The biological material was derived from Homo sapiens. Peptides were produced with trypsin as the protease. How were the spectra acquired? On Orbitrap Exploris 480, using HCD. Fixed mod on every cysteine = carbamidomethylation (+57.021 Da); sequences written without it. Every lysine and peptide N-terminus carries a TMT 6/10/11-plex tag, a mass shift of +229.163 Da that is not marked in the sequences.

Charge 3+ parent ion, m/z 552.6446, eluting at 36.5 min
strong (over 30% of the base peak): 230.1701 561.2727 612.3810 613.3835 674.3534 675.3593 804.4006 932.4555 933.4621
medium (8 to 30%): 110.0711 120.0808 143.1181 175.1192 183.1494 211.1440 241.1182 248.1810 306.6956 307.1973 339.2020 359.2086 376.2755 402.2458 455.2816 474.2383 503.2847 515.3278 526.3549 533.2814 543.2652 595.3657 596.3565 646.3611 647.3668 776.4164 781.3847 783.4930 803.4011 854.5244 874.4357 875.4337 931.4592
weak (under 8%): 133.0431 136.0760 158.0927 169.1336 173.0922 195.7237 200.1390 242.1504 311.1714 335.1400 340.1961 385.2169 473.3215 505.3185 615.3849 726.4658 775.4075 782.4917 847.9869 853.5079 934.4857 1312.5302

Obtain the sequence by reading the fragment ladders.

Taking the precursor at m/z 552.6446 with its charge of 3+, we get a neutral mass of 1654.912 Da.

Start at 19.018 (water plus a proton) and follow the y series from the C-terminus:
y1 175.1192: +156.1014 = R
y3 402.2458: +227.1266 = a gap that fits A + R, or L/I + N, or Q + V (order open)
y4 515.3278: +113.0820 = L/I
y5 612.3810: +97.0532 = P
y7 782.4917: +170.1107 = a gap that fits A + V, or G + L/I (order open)
Subtract the last y ion from the whole peptide (MH+): 873.43 = an unresolved gap

From a start of one proton (1.007), the b ions read from the N-terminal end:
b1 359.2086: +358.2013 = E with the terminal +229.16
b2 474.2383: +115.0297 = D
b3 561.2727: +87.0344 = S
b4 674.3534: +113.0807 = L/I
b5 803.4011: +129.0477 = E
b6 874.4357: +71.0346 = A
b7 931.4592: +57.0235 = G

Given the precursor mass, the b ion at 931.4592 and the y ion at 612.3810 break bonds that are 113.09 apart: L/I

So far the sequence reads EDSLEAGLPL(227.1266 Da)R, with masses in place of the unread parts. Each L may be isoleucine.

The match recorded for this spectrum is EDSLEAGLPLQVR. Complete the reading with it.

227.1266 Da is QV, whose residues add up to 227.127.
Whole peptide: calculated 1654.909 Da, measured 1654.912.

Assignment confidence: 0.99
Fragment ions: y1-17 (158.0927), y1 (175.1192), whole tag (230.1701), int. AGL (242.1504), y5^2+ (306.6956), int. PLQ (339.2020), b1 (359.2086), y3-17 (385.2169), y3 (402.2458), b2 (474.2383), y4 (515.3278), a3 (533.2814), b3-18 (543.2652), b3 (561.2727), y5-17 (595.3657), y5 (612.3810), a4 (646.3611), b4 (674.3534), a5 (775.4075), y7 (782.4917), b5 (803.4011), b6 (874.4357), b7 (931.4592)